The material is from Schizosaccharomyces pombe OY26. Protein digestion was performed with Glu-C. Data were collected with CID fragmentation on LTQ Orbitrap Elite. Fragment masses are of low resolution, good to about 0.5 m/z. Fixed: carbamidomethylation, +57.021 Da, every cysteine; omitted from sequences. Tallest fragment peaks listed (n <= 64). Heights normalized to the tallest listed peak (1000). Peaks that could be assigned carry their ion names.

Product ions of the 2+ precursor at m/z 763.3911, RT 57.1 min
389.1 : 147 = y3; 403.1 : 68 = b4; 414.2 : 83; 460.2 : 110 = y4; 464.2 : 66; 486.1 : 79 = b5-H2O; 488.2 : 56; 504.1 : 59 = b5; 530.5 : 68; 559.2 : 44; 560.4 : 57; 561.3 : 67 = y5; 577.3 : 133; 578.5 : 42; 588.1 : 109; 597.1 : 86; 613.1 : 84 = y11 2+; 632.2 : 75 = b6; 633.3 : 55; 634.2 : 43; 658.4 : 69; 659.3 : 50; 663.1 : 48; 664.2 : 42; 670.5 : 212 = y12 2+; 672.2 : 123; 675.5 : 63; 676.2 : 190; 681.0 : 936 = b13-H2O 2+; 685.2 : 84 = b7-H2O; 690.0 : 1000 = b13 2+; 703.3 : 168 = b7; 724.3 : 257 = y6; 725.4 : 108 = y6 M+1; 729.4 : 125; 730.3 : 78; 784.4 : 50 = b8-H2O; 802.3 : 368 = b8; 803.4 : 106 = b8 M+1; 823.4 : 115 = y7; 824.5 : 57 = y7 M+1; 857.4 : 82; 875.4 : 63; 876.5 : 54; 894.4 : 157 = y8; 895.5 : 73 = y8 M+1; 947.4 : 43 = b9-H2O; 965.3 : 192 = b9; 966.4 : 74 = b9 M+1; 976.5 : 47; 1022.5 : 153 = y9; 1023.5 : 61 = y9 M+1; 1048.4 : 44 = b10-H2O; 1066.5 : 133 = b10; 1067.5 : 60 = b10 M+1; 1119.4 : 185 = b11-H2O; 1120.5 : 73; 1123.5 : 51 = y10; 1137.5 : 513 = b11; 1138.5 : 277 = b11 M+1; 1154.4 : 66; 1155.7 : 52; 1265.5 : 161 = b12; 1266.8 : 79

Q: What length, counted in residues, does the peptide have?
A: The peptide is 14 residues long.

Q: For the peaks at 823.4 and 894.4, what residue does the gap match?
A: The peaks are 71.0 apart, matching alanine (A) with residue mass 71.0.

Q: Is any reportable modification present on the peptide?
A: No modification to report.

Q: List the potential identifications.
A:
* GEDTTKAVYTAKLE - 99%

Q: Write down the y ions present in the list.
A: y3, y4, y5, y6, y7, y8, y9, y10, y11 and y12.